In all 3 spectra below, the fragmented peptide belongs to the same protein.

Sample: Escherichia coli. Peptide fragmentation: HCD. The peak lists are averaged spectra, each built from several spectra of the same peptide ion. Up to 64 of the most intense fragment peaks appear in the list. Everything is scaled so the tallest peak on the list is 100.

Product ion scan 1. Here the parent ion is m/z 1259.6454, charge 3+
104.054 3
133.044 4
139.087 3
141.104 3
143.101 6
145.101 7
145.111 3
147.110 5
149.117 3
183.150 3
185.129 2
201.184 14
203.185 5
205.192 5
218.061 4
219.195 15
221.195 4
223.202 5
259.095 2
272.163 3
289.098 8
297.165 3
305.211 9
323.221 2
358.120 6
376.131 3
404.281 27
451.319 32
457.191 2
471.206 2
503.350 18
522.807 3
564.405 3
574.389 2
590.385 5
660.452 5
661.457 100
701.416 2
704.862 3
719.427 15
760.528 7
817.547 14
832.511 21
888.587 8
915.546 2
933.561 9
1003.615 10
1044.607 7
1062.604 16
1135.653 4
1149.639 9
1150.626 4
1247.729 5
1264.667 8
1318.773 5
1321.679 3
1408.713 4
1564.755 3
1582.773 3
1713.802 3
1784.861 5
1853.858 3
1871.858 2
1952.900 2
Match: [+304.2054]-VVSEITESN[+0.9840]GSSSMASVC[+57.0215]GASLALMDAGVPIK[+304.2054] (confident)
Marked peaks:
m/z 104.054: imm(M)
m/z 133.044: imm(C(cam))
m/z 185.129: int LA
m/z 218.061: int C[+57.0215]G
m/z 272.163: int ASL
m/z 289.098: int C[+57.0215]GA
m/z 305.211: tag ion
m/z 376.131: int C[+57.0215]GAS
m/z 404.281: b1
m/z 451.319: y1
m/z 503.350: b2
m/z 564.405: y2
m/z 590.385: b3
m/z 661.457: y3
m/z 701.416: b4-H2O
m/z 719.427: b4
m/z 760.528: y4
m/z 817.547: y5
m/z 832.511: b5
m/z 888.587: y6
m/z 915.546: b6-H2O
m/z 933.561: b6
m/z 1003.615: y7
m/z 1062.604: b7
m/z 1149.639: b8
m/z 1150.626: b8 M+1
m/z 1247.729: y9
m/z 1264.667: b9
m/z 1318.773: y10
m/z 1321.679: b10
m/z 1408.713: b11
m/z 1564.755: b13-H2O
m/z 1582.773: b13
m/z 1713.802: b14
m/z 1784.861: b15
m/z 1853.858: b16-H2O

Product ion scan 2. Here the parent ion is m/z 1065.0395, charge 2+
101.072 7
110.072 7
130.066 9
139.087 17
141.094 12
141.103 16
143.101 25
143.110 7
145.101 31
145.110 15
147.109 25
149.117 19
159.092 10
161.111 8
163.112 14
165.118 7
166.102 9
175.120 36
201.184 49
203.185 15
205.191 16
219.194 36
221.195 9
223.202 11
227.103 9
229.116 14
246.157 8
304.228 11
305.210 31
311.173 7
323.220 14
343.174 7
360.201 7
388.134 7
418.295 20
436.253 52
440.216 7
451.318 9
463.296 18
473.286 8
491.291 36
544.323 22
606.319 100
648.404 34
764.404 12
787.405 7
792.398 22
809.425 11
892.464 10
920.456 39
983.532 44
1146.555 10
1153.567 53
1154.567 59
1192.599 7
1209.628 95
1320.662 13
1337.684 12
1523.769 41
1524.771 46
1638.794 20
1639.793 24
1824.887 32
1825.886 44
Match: [+304.2054]-WDWQPEPVNEALNAR (confident)
Marked peaks:
m/z 101.072: imm(Q)
m/z 159.092: imm(W)
m/z 175.120: y1
m/z 227.103: int PE
m/z 246.157: y2
m/z 305.210: tag ion
m/z 311.173: int PVN
m/z 343.174: y3-NH3
m/z 360.201: y3
m/z 440.216: int EPVN
m/z 463.296: a1
m/z 473.286: y4
m/z 491.291: b1
m/z 544.323: y5
m/z 606.319: b2
m/z 764.404: a3
m/z 787.405: y7
m/z 792.398: b3
m/z 892.464: a4
m/z 920.456: b4
m/z 983.532: y9
m/z 1146.555: b6
m/z 1192.599: y11-NH3
m/z 1209.628: y11
m/z 1320.662: y12-NH3
m/z 1337.684: y12
m/z 1523.769: y13
m/z 1524.771: y13 M+1
m/z 1638.794: y14
m/z 1639.793: b11-NH3

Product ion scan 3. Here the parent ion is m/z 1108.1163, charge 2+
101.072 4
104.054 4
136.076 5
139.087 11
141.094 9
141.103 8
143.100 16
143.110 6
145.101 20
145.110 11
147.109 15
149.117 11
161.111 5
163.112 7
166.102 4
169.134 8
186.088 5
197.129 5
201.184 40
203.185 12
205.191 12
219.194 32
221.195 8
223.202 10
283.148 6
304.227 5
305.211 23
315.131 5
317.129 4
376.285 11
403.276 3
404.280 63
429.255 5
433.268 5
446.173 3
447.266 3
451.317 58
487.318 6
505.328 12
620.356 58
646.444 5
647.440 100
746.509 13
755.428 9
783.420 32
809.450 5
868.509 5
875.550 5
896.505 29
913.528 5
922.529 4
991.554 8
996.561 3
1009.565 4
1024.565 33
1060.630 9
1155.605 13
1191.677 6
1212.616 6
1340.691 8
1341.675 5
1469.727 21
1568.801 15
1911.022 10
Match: [+304.2054]-VTDYLQMGQEVPVK[+304.2054] (confident)
Marked peaks:
m/z 101.072: imm(Q)
m/z 104.054: imm(M)
m/z 136.076: imm(Y)
m/z 169.134: int VP-CO
m/z 186.088: int GQ
m/z 197.129: int VP
m/z 305.211: tag ion
m/z 315.131: int GQE
m/z 317.129: int QMG
m/z 376.285: a1
m/z 404.280: b1
m/z 446.173: int MGQE
m/z 451.317: y1
m/z 487.318: b2-H2O
m/z 505.328: b2
m/z 620.356: b3
m/z 647.440: y3
m/z 746.509: y4
m/z 755.428: a4
m/z 783.420: b4
m/z 868.509: a5
m/z 875.550: y5
m/z 896.505: b5
m/z 996.561: a6
m/z 1024.565: b6
m/z 1060.630: y7
m/z 1155.605: b7
m/z 1191.677: y8
m/z 1212.616: b8
m/z 1340.691: b9
m/z 1341.675: b9 M+1
m/z 1469.727: b10
m/z 1568.801: b11

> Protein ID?
Polyribonucleotide nucleotidyltransferase (pnp, P05055).

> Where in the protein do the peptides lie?
WDWQPEPVNEALNAR (231-245), VVSEITESNGSSSMASVCGASLALMDAGVPIK (427-458), VTDYLQMGQEVPVK (662-675).

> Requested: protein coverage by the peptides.
The peptides cover 61 of the 711 residues, i.e. 9%.